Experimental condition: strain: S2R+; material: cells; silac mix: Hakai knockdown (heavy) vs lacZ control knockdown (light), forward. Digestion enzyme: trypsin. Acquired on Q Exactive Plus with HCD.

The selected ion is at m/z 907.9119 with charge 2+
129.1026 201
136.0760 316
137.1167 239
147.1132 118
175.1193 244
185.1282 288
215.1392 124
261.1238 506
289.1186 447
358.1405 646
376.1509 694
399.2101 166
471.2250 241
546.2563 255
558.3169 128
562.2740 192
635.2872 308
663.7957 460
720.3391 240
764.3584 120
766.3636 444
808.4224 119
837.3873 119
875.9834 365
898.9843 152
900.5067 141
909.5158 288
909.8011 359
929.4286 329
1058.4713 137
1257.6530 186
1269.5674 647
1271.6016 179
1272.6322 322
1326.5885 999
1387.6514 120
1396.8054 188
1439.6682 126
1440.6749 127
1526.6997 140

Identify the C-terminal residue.
Arginine, written R.

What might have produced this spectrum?
[Delta:H(2)C(2)]-DFSLGPNEYGFYSHR
Chance of being right: 0.90

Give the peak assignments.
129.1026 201 none
136.0760 316 immonium Y
137.1167 239 none
147.1132 118 none
175.1193 244 y1
185.1282 288 none
215.1392 124 none
261.1238 506 a2
289.1186 447 b2
358.1405 646 b3-H2O
376.1509 694 b3
399.2101 166 y3
471.2250 241 b4-H2O
546.2563 255 b5
558.3169 128 none
562.2740 192 y4
635.2872 308 y10++
663.7957 460 y11++
720.3391 240 y12++
764.3584 120 none
766.3636 444 y6
808.4224 119 none
837.3873 119 y14++
875.9834 365 none
898.9843 152 none
900.5067 141 none
909.5158 288 none
909.8011 359 none
929.4286 329 y7
1058.4713 137 y8
1257.6530 186 none
1269.5674 647 y10
1271.6016 179 none
1272.6322 322 none
1326.5885 999 y11
1387.6514 120 none
1396.8054 188 none
1439.6682 126 y12
1440.6749 127 y12 isotope
1526.6997 140 y13

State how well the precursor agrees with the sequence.
The error is +1.8 ppm, given a calculated m/z of 907.9103.

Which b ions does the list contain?
b2, b3 and b5.

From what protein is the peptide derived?
alpha-glucosidase (CD98hc, A0A0B4KGE4), residues 369 to 383.